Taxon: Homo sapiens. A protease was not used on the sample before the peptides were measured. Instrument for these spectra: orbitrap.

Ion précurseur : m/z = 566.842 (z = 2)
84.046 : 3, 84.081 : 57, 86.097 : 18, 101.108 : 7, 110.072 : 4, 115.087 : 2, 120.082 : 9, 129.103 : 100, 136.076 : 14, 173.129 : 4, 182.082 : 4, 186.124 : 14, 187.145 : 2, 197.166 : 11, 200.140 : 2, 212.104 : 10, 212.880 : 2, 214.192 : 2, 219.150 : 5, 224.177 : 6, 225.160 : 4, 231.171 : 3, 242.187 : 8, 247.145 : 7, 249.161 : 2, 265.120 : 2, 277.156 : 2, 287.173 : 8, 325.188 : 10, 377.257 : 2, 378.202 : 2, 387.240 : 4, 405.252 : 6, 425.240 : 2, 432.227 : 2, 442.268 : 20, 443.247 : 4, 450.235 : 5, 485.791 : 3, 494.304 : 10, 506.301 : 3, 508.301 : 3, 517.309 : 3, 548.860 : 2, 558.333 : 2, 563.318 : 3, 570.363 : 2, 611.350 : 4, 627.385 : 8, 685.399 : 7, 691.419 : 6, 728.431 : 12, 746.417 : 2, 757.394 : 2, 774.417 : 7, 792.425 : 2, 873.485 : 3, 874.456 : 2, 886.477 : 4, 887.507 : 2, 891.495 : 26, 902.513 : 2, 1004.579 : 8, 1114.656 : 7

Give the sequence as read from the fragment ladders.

From precursor m/z 566.842 and charge 2+, the neutral mass comes to 1131.669 Da.

With water plus a proton (19.018) as the starting point, the y ladder from the C-terminus reads:
y2 231.171: +212.153 = a gap that may be L/I + V (this step gives no order)
y4 442.268: +211.097 = a gap that may be N + P (this step gives no order)
y5 570.363: +128.095 = K
y6 627.385: +57.022 = G
y7 728.431: +101.046 = T
y8 891.495: +163.064 = Y
y9 1004.579: +113.084 = L/I
End of the y ladder to MH+: 128.10 = K

b-ion series, N-terminus onward, starting at 1.007 (a proton):
b2 242.187: +241.180 = a gap that may be K + L/I (this step gives no order)
b3 405.252: +163.065 = Y
b4 506.301: +101.049 = T
b5 563.318: +57.017 = G
b6 691.419: +128.101 = K
b8 902.513: +211.094 = a gap that may be N + P (this step gives no order)
Mass difference, last b ion to MH+ minus H2O: 212.15 = a gap that may be L/I + V (this step gives no order)

What the steps support is KLYTGK[gap 211.094][gap 212.153]; they leave the rest open. Mass does not tell L from I, so L stands for either.

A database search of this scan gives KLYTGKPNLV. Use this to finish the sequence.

PN accounts for the 211.094 gap (calc. 211.096).
LV accounts for the 212.153 gap (calc. 212.152).
Whole peptide: calculated 1131.665 Da, measured 1131.669.

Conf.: secure
Peak labels: 84.081: immonium K-NH3; 86.097: immonium L/I; 101.108: a1+; 136.076: immonium Y; 214.192: a2+; 224.177: b2-H2O+; 225.160: b2-NH3+; 231.171: y2+; 242.187: b2+; 287.173: int TGK; 325.188: int PNL; 377.257: a3+; 378.202: int LYT; 387.240: b3-H2O+; 405.252: b3+; 425.240: y4-NH3+; 442.268: y4+; 443.247: b8-NH3++; 450.235: int YTGK; 506.301: b4+; 508.301: b9++; 558.333: parent-NH3++; 563.318: b5+; 570.363: y5+; 627.385: y6+; 691.419: b6+; 728.431: y7+; 873.485: y8-H2O+; 891.495: y8+; 902.513: b8+; 1004.579: y9+